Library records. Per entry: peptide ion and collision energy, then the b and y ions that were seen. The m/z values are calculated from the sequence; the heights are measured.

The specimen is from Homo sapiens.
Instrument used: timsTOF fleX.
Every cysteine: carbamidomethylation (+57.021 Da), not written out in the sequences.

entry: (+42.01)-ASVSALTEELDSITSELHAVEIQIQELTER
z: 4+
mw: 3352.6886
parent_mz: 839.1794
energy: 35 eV
mzs: [304.162, 647.336, 775.394, 1212.635, 458.225, 571.309, 1156.092, 998.521, 1277.156, 508.772, 783.418, 444.743, 998.989, 947.997, 518.293, 1113.045, 672.356, 1233.616, 1043.526, 839.960, 1169.587, 888.479, 1129.621, 1258.664, 629.836, 387.187, 930.441, 904.481, 1098.579, 1358.669, 1016.537, 565.314, 1245.584, 1392.201, 405.209, 963.471, 1357.732, 1048.523, 1055.063, 801.399, 1341.677]
intensities: [100.0, 99.0, 89.1, 82.4, 81.9, 75.6, 71.5, 69.4, 68.9, 62.2, 58.5, 56.5, 53.9, 51.8, 50.2, 48.2, 44.0, 40.9, 39.9, 38.3, 38.3, 37.8, 37.3, 32.6, 32.1, 31.6, 31.1, 30.1, 30.1, 29.5, 28.0, 27.0, 24.9, 23.8, 23.3, 21.8, 19.2, 16.1, 13.0, 12.4, 11.9]
label: ["y2", "y5", "y6", "y21 2+", "b5", "b6", "y20 2+", "y17 2+", "y22 2+", "y8 2+", "y13 2+", "y7 2+", "b19 2+", "y16 2+", "y4", "b21 2+", "b7", "b23 2+", "b10", "y14 2+", "b22 2+", "y7", "y9", "y10", "y10 2+", "b4", "b9", "y15 2+", "y19 2+", "b13", "y8", "y9 2+", "b12", "y24 2+", "y3", "b18 2+", "y11", "b20 2+", "y18 2+", "b8", "y23 2+"]

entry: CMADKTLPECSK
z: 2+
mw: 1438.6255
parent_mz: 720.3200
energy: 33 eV
mzs: [834.403, 733.355, 707.285, 292.078, 820.369, 394.175, 1077.525, 962.498, 620.271, 363.116, 1046.464, 606.237, 1279.602, 1148.562]
intensities: [100.0, 99.1, 86.2, 70.7, 61.5, 60.5, 59.6, 56.9, 52.3, 46.8, 42.2, 40.4, 38.5, 11.9]
label: ["y7", "y6", "b6", "b2", "b7", "y3", "y9", "y8", "y5", "b3", "b9", "b5", "y11", "y10"]

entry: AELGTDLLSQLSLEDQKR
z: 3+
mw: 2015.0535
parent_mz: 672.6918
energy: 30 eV
mzs: [851.952, 908.494, 823.441, 772.918, 788.426, 675.342, 314.171, 875.458, 1316.717, 700.351, 602.320, 494.775, 431.272, 973.015, 303.214, 587.267, 658.862, 988.542, 715.404, 472.240, 201.087, 1203.633]
intensities: [100.0, 67.8, 45.2, 42.8, 42.3, 41.8, 39.4, 38.9, 35.1, 34.6, 34.1, 33.6, 33.2, 32.2, 30.3, 30.3, 29.3, 26.9, 26.4, 26.0, 25.5, 20.7]
label: ["y15 2+", "y16 2+", "y14 2+", "y13 2+", "y6", "y5", "b3", "y7", "y11", "b7", "y10 2+", "y8 2+", "y3", "y17 2+", "y2", "b6", "y11 2+", "y8", "y12 2+", "b5", "b2", "y10"]

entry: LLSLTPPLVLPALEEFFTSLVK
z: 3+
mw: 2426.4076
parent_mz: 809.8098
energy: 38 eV
mzs: [1380.741, 690.874, 694.413, 950.545, 1215.771, 841.482, 934.597, 747.416, 528.339, 446.297, 835.529, 1047.681, 970.524, 1099.567, 547.345, 1212.651, 625.392, 1493.825, 1283.688, 314.207]
intensities: [100.0, 96.6, 85.2, 79.1, 71.6, 59.5, 56.7, 49.3, 46.6, 44.6, 37.8, 36.5, 34.4, 33.1, 28.4, 20.3, 15.5, 8.8, 8.1, 6.8]
label: ["y12", "y12 2+", "y6", "y17 2+", "b12", "y7", "b9", "y13 2+", "b5", "y4", "b8", "b10", "y8", "y9", "y5", "y10", "b6", "y13", "y11", "b3"]

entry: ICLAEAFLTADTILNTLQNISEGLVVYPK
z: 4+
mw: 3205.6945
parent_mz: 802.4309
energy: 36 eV
mzs: [1001.565, 506.297, 991.546, 805.391, 904.514, 658.323, 775.471, 951.041, 1090.560, 1104.630, 918.475, 452.761]
intensities: [100.0, 80.0, 63.3, 62.5, 59.2, 45.8, 44.2, 44.2, 40.0, 37.5, 20.8, 9.2]
label: ["y18 2+", "y4", "y9", "b7", "y8", "b6", "y7", "y17 2+", "b10", "y10", "b8", "y8 2+"]

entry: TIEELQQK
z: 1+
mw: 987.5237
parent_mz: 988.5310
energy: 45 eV
mzs: [842.425, 645.357, 403.230, 586.308, 344.182, 714.367, 275.171, 473.224, 774.399, 516.314]
intensities: [100.0, 96.9, 62.4, 61.7, 53.7, 45.1, 44.4, 42.6, 42.0, 36.4]
label: ["b7", "y5", "y3", "b5", "b3", "b6", "y2", "b4", "y6", "y4"]